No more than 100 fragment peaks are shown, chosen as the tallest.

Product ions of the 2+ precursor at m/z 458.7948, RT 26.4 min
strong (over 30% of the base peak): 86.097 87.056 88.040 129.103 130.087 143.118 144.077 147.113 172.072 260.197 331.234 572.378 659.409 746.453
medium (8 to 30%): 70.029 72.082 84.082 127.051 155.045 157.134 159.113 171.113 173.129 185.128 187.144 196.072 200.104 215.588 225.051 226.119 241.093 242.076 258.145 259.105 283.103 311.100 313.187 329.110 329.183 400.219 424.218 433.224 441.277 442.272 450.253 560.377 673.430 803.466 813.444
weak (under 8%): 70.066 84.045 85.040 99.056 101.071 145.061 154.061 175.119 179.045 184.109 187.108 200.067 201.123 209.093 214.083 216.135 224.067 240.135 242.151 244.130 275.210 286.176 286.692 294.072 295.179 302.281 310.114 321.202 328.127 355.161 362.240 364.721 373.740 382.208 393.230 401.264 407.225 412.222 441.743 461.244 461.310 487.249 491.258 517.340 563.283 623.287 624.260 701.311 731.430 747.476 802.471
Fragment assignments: 147.113 (y1 +K), 275.210 (y2 +K), 362.240 (y3 +S), 461.310 (y4 +V), 560.377 (y5 +V), 373.740 (y7^2 +SV), 171.113 (b2 +GL), 258.145 (b3 +S), 129.103 (y1-H2O), 130.087 (y1-NH3), 240.135 (b3-H2O), 143.118 (a2), 286.176 (SVV internal), 72.082 (Imm-V), 84.082 (Imm-K-NH3), 86.097 (Imm-L/I)
Plausible peptides: {"GLSVVVSKK": 0.99}
Modified residues: none
Elemental formula: C41H77N11O12
Monoisotopic mass: 915.5753 Da
Share of listed intensity explained: 31%
Cleavages seen: 7 of 8
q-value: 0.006
Protein's organism: Ectocarpus siliculosus
Observed mass: 915.575 Da
Order not shown by the fragments: G1-L2
Probable second peptide in the scan: NGSSIQAIK, 2+, precursor 459.26. Ions: 172.072 (b2), 259.105 (b3), 260.197 (y2), 331.234 (y3), 572.378 (y5), 659.409 (y6), 803.466 (y8)

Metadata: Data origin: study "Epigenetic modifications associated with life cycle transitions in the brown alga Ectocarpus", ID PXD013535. In terms of species, the sample is from Ectocarpus siliculosus. The sample: strain: Ec32; material: histones from isolated nuclei; extract: acid-extracted histones, SDS-PAGE gel band, protease digest. Digestion: trypsin. Fragmentation: HCD; instrument: Q Exactive HF-X.